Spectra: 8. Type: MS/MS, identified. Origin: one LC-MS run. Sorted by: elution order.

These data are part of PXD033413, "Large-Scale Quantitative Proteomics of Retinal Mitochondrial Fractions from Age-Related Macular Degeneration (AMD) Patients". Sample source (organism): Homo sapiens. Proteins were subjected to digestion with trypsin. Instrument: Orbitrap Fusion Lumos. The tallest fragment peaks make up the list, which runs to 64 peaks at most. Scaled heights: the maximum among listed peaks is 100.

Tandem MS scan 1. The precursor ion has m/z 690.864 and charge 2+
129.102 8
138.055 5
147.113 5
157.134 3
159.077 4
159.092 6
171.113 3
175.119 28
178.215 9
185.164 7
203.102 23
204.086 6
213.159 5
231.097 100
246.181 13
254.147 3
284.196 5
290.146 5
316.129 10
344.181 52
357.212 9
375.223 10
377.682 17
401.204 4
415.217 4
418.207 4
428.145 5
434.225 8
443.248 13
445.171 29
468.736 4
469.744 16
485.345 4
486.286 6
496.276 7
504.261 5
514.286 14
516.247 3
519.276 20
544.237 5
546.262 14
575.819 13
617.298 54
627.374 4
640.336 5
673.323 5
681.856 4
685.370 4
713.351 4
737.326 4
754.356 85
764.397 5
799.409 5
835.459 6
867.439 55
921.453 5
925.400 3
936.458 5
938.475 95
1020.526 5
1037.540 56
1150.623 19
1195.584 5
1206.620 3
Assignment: TEIVALHAQQDR
Certainty: 0.99
Modifications: none
Monoisotopic mass: 1379.7157 Da
Bond coverage: 11 of 11
Source protein: Mitochondrial calcium uniporter regulator 1 (MCUR1, Q96AQ8)
Protein's organism: Homo sapiens
Peaks accounted for:
int(VA)	171.113
y(1)	175.119
int(IV-28)	185.164
a(2)	203.102
int(IV)	213.159
b(2)	231.097
int(IVA)	284.196
y(2)	290.146
b(3)	344.181
y(6)^2+	377.682
y(3)	418.207
y(7)^2+	434.225
b(4)	443.248
y(8)^2+	469.744
b(5)-18	496.276
b(5)	514.286
y(9)^2+	519.276
y(4)	546.262
y(10)^2+	575.819
y(5)	617.298
b(6)	627.374
y(11)^2+	640.336
p-18^2+	681.856
y(6)-17	737.326
y(6)	754.356
b(8)	835.459
y(7)	867.439
y(8)-17	921.453
y(8)	938.475
y(9)-17	1020.526
y(9)	1037.540
y(10)	1150.623
b(11)	1206.620

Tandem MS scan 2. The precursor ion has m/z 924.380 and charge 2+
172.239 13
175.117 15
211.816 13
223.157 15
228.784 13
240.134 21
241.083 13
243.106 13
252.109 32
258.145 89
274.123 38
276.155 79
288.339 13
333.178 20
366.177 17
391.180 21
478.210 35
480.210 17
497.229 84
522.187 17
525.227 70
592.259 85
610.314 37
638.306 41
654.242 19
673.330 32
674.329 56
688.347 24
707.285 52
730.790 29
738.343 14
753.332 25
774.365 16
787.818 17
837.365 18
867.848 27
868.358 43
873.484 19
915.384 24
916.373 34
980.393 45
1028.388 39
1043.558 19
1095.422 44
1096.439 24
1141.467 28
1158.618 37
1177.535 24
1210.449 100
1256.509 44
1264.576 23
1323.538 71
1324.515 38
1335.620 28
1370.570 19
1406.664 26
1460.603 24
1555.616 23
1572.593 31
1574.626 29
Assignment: LC(+57.02)NHLDDC(+57.02)LDNSDEK
Certainty: 0.99
Modifications: carbamidomethylation on C2 and carbamidomethylation on C8
Monoisotopic mass: 1846.7462 Da
Bond coverage: 13 of 14
Source protein: Low-density lipoprotein receptor-related protein 2 (LRP2, P98164)
Protein's organism: Homo sapiens
Peaks accounted for:
int(NH)	252.109
y(2)-18	258.145
b(2)	274.123
y(2)	276.155
int(HLD)	366.177
y(3)	391.180
y(4)	478.210
a(4)	497.229
b(4)	525.227
y(5)	592.259
a(5)	610.314
b(5)	638.306
y(6)	707.285
y(12)^2+	730.790
b(6)	753.332
y(13)^2+	787.818
y(14)^2+	867.848
b(7)	868.358
p-18^2+	915.384
y(8)	980.393
b(8)	1028.388
y(9)	1095.422
b(9)	1141.467
y(10)	1210.449
b(10)	1256.509
y(11)	1323.538
b(11)	1370.570
y(12)	1460.603
b(13)	1572.593
y(13)	1574.626

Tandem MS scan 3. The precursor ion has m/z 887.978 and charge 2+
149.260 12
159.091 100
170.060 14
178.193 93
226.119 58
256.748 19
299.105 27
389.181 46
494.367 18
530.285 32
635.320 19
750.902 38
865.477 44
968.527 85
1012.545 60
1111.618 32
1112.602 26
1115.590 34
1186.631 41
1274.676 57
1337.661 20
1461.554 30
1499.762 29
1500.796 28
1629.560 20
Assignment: KFPQYVFGQAFTTLK
Certainty: 0.90
Modifications: none
Monoisotopic mass: 1773.9454 Da
Bond coverage: 4 of 14
Source protein: D-aspartate oxidase (DDO, Q99489)
Protein's organism: Homo sapiens
Peaks accounted for:
int(PQY)	389.181
int(PQYVF)	635.320
y(8)	865.477
y(9)	1012.545
y(10)	1111.618
y(11)	1274.676

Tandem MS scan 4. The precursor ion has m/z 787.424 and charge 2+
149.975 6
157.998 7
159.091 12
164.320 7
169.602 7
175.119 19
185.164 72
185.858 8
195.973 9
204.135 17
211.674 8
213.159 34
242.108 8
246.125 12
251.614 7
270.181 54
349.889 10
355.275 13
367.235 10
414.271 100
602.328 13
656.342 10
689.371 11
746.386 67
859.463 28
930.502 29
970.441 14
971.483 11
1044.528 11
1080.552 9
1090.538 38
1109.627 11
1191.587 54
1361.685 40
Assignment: VIGLTC(+57.02)ALGSGMPLGK
Certainty: 0.99
Modifications: carbamidomethylation on C6
Monoisotopic mass: 1572.8368 Da
Bond coverage: 11 of 15
Source protein: Chloride channel protein 2 (CLCN2, P51788)
Protein's organism: Homo sapiens
Peaks accounted for:
a(2)	185.164
y(2)	204.135
b(2)	213.159
b(3)	270.181
y(4)	414.271
y(6)	602.328
y(7)	689.371
y(8)	746.386
y(9)	859.463
y(10)	930.502
y(11)	1090.538
y(12)	1191.587
y(14)	1361.685

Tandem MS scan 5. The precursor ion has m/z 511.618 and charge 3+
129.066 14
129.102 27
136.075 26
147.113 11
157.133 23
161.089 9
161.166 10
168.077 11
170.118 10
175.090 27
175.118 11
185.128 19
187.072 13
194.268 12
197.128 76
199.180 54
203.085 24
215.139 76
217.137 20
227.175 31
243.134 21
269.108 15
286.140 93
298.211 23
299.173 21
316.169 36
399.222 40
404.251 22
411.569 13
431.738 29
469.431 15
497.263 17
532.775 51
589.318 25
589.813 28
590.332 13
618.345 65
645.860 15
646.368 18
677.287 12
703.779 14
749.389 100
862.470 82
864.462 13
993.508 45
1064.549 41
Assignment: EILLAMLMVDKEK
Certainty: 0.99
Modifications: none
Monoisotopic mass: 1531.8354 Da
Bond coverage: 9 of 12
Source protein: Calmodulin-like protein 4 (CALML4, Q96GE6)
Protein's organism: Homo sapiens
Peaks accounted for:
y(1)-18	129.102
y(1)	147.113
int(LA-28)	157.133
int(AM-28)	175.090
int(LA)	185.128
int(IL-28)	199.180
int(AM)	203.085
a(2)	215.139
int(IL)	227.175
b(2)	243.134
int(LLA)	298.211
int(LAM)	316.169
y(3)	404.251
y(7)^2+	431.738
y(8)^2+	497.263
y(9)^2+	532.775
y(10)^2+	589.318
y(5)	618.345
y(11)^2+	645.860
y(6)	749.389
y(7)	862.470
y(8)	993.508
y(9)	1064.549

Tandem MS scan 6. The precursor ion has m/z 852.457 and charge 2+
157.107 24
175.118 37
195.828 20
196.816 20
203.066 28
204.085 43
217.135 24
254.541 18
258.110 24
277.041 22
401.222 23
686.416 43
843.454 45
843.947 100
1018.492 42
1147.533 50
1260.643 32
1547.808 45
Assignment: RPFPYEIDEILGVR
Certainty: 0.90
Modifications: none
Monoisotopic mass: 1702.9043 Da
Bond coverage: 5 of 13
Source protein: Armadillo repeat-containing X-linked protein 2 (ARMCX2, Q7L311)
Protein's organism: Homo sapiens
Peaks accounted for:
y(1)-18	157.107
y(1)	175.118
b(3)	401.222
y(6)	686.416
p-18^2+	843.454
p-17^2+	843.947
b(8)	1018.492
b(9)	1147.533
y(13)	1547.808

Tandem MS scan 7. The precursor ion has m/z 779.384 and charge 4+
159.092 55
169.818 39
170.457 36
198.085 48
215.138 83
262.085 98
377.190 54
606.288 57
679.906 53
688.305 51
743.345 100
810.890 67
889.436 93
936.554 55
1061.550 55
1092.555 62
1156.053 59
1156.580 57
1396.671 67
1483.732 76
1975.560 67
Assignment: M(+15.99)NGTLTAVESFLTIHSGPEGLSIHDGTWK
Certainty: 0.90
Modifications: oxidation on M1
Monoisotopic mass: 3113.5128 Da
Bond coverage: 7 of 28
Source protein: Saccharopine dehydrogenase-like oxidoreductase (SCCPDH, Q8NBX0)
Protein's organism: Homo sapiens
Peaks accounted for:
Imm-W	159.092
b(2)-64	198.085
int(TL)	215.138
b(2)	262.085
y(5)	606.288
b(7)-17	688.305
y(6)	743.345
y(15)^2+	810.890
y(21)^2+	1156.053
y(13)	1396.671
y(14)	1483.732

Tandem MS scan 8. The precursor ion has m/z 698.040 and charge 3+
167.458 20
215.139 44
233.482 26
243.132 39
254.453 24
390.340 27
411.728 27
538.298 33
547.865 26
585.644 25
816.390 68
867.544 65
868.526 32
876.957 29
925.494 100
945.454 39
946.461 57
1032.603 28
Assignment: LEPTERPLQIVYDYLSR
Certainty: 0.90
Modifications: none
Monoisotopic mass: 2091.1001 Da
Bond coverage: 3 of 16
Source protein: PH domain leucine-rich repeat-containing protein phosphatase 2 (PHLPP2, Q6ZVD8)
Protein's organism: Homo sapiens
Peaks accounted for:
a(2)	215.139
b(2)	243.132
y(4)	538.298
y(6)	816.390
y(15)^2+	925.494